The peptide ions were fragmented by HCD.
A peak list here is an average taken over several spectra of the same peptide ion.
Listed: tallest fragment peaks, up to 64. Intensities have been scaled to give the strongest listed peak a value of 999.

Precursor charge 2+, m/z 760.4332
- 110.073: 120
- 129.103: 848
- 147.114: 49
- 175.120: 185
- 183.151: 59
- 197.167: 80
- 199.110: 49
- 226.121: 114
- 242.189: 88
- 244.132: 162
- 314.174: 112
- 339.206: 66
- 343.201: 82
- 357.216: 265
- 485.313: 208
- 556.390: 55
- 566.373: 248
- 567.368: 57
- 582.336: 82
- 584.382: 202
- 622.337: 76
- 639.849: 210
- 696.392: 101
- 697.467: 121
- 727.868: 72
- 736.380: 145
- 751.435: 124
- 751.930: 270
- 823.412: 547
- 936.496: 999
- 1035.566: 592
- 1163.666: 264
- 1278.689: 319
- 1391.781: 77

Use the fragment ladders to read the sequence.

A neutral mass of 1518.852 Da follows from the precursor at m/z 760.4332 with charge 2+.

y ions read from the C-terminal end; the starting point is water plus a proton (19.018):
y1 175.120: +156.102 = R
y? 622.337: +447.217 = an unassigned stretch
y? 736.380: +114.043 = N
y? 823.412: +87.032 = S
y? 936.496: +113.084 = L/I
y? 1035.566: +99.070 = V
y? 1163.666: +128.100 = K
y? 1278.689: +115.023 = D
y? 1391.781: +113.092 = L/I
Gap between the last y ion and the whole peptide (MH+): 128.08 = K

b ions read from the N-terminal end; the starting point is a proton (1.007):
b2 242.189: +241.182 = a gap (could be K + L/I, in either order)
b3 357.216: +115.027 = D
b4 485.313: +128.097 = K
b5 584.382: +99.069 = V
b6 697.467: +113.085 = L/I

Combined: KLDKVLSN[447.217]R. These steps give only the mass of each gap. Read L as L or I.

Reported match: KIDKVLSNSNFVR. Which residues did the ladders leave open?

The gap of 447.217 is SNFV, calculated 447.212.
Its calculated mass is 1518.852 Da, and the precursor gives 1518.852.

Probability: 0.99
Annotation: 175.12 y1, 622.34 y5, 736.38 y6, 823.41 y7, 936.50 y8, 1035.57 y9, 1163.67 y10, 582.34 y10^2, 1278.69 y11, 639.85 y11^2, 1391.78 y12, 696.39 y12^2, 242.19 b2, 357.22 b3, 485.31 b4, 584.38 b5, 697.47 b6, 339.21 b3-H2O, 566.37 b5-H2O, 556.39 a5, 751.44 p-H2O^2, 751.93 p-NH3^2, 244.13 int(DK), 343.20 int(DKV), 567.37 b5-H2O M+1